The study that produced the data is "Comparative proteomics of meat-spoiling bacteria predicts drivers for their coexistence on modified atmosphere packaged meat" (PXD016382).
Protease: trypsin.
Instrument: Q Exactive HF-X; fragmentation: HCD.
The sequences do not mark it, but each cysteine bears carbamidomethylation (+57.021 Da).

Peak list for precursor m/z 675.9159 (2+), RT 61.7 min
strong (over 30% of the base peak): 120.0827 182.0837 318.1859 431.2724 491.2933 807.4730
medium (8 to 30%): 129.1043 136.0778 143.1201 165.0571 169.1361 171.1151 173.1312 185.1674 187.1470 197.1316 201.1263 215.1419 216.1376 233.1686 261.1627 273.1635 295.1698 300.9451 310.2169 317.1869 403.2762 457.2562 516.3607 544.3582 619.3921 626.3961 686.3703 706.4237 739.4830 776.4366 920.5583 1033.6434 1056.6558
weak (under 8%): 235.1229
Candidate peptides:
* GLFLLTSKPVLY, 99%
Modifications: none | Calculated mass: 1349.7959 Da | Error: +15.8 ppm | Explained intensity: 80% | Bond coverage: 9 of 11 | Neutral mass: 1349.817 Da | Residues the ladder does not order: G1-L2, P9-V10
Assignments: immonium F (120.0827) | immonium Y (136.0778) | a2 (143.1201) | int(PV-CO) (169.1361) | b2 (171.1151) | y1 (182.0837) | int(LT-CO) (187.1470) | int(PV) (197.1316) | int(LT) (215.1419) | int(SK) (216.1376) | int(LF-CO) (233.1686) | int(LF) (261.1627) | y2 (295.1698) | int(PVL) (310.2169) | int(TSK) (317.1869) | b3 (318.1859) | a4 (403.2762) | b4 (431.2724) | y4 (491.2933) | a5 (516.3607) | b5 (544.3582) | y5 (619.3921) | y6 (706.4237) | y7 (807.4730) | y8 (920.5583) | y9 (1033.6434) | b10 (1056.6558)